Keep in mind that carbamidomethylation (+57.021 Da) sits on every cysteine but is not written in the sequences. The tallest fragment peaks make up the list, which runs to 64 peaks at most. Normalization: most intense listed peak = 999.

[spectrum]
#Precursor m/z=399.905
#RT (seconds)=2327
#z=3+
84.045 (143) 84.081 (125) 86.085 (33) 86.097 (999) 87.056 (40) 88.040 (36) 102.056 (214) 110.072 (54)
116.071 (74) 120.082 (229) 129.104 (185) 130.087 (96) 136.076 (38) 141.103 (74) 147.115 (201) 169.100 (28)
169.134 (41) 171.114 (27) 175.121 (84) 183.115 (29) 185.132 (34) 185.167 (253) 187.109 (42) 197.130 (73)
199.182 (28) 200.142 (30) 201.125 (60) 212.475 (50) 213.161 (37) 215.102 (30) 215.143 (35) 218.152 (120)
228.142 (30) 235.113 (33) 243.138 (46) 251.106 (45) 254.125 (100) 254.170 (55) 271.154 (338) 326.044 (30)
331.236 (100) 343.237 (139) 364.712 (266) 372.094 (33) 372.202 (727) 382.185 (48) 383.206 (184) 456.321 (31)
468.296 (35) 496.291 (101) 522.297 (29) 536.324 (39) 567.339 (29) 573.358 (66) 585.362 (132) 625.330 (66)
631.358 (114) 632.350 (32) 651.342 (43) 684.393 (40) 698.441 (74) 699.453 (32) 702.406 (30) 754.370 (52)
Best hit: RPELEELLAK
Match confidence: 99%
PTMs: none
Formula: C53H92N14O17
Calculated monoisotopic mass: 1196.6765 Da
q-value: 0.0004
Precursor neutral mass: 1196.693 Da
Interpreted peaks:
- y1 +K, 147.115
- y2 +A, 218.152
- y3 +L, 331.236
- y5 +EL, 573.358
- y6 +E, 702.406
- b3 +RPE, 383.206
- b4 +L, 496.291
- b5 +E, 625.330
- b6 +E, 754.370
- y1-H2O, 129.104
- y1-NH3, 130.087
- y2-H2O, 200.142
- y2-NH3, 201.125
- y6-H2O, 684.393
- a4, 468.296
- imm E-H2O, 84.045
- imm K-NH3, 84.081
- imm L/I, 86.097
- imm E, 102.056

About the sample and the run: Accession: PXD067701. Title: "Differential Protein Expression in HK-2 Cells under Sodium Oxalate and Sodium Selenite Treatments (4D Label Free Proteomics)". In terms of species, the sample is from Homo sapiens. Experimental condition: strain: HK-2; material: cells. Proteolysis: trypsin. Acquisition details: instrument Q Exactive, fragmentation HCD.